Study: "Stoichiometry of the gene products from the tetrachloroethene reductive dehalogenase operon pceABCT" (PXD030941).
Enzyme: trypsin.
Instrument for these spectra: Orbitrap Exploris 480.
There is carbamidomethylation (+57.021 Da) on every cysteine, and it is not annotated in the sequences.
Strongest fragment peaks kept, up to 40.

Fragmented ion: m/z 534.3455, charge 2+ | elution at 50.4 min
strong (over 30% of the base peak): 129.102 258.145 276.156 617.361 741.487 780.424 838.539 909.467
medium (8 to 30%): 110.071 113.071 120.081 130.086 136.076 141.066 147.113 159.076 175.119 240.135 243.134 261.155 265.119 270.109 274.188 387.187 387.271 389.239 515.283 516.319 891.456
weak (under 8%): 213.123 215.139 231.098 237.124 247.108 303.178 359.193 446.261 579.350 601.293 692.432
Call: KTPPASILLK [more likely than not]
Annotation: 129.102 (y1-18), 130.086 (y1-17), 147.113 (y1), 213.123 (b2-17), 741.487 (y7), 838.539 (y8)